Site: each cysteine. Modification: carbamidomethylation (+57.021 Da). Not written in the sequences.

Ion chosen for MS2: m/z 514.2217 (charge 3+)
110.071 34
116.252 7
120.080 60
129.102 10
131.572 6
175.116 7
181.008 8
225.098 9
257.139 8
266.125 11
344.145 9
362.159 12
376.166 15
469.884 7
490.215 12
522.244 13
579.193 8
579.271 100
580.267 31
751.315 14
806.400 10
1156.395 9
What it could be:
* SHHQFNIGS[Phospho]FMR	0.99
Intensity explained: 84% | Cleavages seen: 5 of 11 | Measured neutral mass: 1539.643 Da | Order not fixed by the main ion series: S1-H2, F5-N6, I7-M11
Labelled peaks: 175.116 is y1; 225.098 is b2; 362.159 is b3; 490.215 is b4; 751.315 is b6; 376.166 is b6²⁺; 522.244 is y4-H3PO4; 579.271 is y5-H3PO4; 806.400 is y7-H3PO4; 344.145 is b3-H2O; 266.125 is internal HQ; 110.071 is Imm-H; 120.080 is Imm-F; 580.267 is y5-H3PO4 13C

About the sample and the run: Sample species: Xenopus tropicalis. The sample: material: whole embryo lysate, soluble fraction; genotype: wild type; treatment: uninjected control; time: stage 11.5. The mass spectrometer used for acquisition was LTQ Orbitrap Elite.